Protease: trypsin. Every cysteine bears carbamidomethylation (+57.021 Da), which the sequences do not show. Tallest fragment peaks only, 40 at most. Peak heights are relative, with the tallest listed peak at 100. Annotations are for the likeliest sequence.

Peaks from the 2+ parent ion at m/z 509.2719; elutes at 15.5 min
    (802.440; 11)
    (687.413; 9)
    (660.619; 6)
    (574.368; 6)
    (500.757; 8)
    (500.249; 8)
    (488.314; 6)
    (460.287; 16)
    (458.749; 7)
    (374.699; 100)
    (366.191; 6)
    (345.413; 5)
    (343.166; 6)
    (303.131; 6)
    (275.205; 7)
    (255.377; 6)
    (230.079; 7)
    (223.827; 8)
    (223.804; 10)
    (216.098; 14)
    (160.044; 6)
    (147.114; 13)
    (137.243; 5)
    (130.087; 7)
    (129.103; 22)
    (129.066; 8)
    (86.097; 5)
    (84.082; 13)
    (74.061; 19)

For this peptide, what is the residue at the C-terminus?
That is lysine (K).

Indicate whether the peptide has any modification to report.
No.

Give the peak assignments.
a1 at 74.061 | K-NH3 immonium at 84.082 | L/I immonium at 86.097 | y1-H2O at 129.103 | y1-NH3 at 130.087 | y1 at 147.114 | b2 at 216.098 | y2 at 275.205 | a3 at 303.131 | y8^2+ at 458.749 | y4 at 460.287 | p-NH3^2+ at 500.757 | y6 at 687.413 | y7 at 802.440

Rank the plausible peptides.
TNDNLGQKK
Probability correct: 99%